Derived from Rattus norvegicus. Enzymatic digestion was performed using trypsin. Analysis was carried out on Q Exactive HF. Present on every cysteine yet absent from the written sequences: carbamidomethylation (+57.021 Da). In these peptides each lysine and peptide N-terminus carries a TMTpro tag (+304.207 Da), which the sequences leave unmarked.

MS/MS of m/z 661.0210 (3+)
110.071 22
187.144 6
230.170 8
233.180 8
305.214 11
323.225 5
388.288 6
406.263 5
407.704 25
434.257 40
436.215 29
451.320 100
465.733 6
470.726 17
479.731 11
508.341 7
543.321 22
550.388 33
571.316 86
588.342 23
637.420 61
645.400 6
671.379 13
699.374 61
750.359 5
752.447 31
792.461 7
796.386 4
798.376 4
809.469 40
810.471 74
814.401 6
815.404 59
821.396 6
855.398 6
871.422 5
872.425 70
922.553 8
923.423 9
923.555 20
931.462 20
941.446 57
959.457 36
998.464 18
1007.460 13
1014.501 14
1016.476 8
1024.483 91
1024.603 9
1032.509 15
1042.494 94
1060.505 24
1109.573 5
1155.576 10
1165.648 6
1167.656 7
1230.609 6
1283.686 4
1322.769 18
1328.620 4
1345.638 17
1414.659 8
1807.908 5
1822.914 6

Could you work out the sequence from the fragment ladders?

For the precursor at m/z 661.0210 in charge state 3+, the neutral mass is 1980.041 Da.

The y-ion series, read from the C-terminus, with a start of 19.018 (water plus a proton):
y1 451.320: +432.302 = K(+304.21)
y2 550.388: +99.068 = V
y3 637.420: +87.032 = S
y4 752.447: +115.027 = D
y5 809.469: +57.022 = G
y6 922.553: +113.084 = L/I
y 1167.656: +245.103 = a gap (could be M + N, in either order)
Gap from the last y ion to MH+: 813.39 = an unread stretch

The b ladder begins at 1.007 (a proton) and is read from the N-terminus:
b1 434.257: +433.250 = E with the terminal +304.21
b2 571.316: +137.059 = H
b3 699.374: +128.058 = Q
b4 814.401: +115.027 = D
b5 871.422: +57.021 = G

From b 871.422, y 922.553 and the neutral mass: 188.08 = a gap (could be G + M, or S + T, in either order)

Result: EHQDG{188.08}LGDSVK, incomplete where a mass is shown. L is written for L/I.

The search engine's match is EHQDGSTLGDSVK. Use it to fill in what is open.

188.08: ST, 188.080 by calculation
Its calculated mass is 1980.041 Da, and the precursor gives 1980.041.

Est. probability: 99%
Peak identities:
110.07  imm H
305.21  tag ion
406.26  a1+
407.70  b4++
434.26  b1+
436.22  b5++
451.32  y1+
470.73  b6-H2O++
479.73  b6++
543.32  a2+
550.39  y2+
571.32  b2+
637.42  y3+
671.38  a3+
699.37  b3+
752.45  y4+
796.39  b4-H2O+
809.47  y5+
814.40  b4+
871.42  b5+
922.55  y6+
1167.66  y9+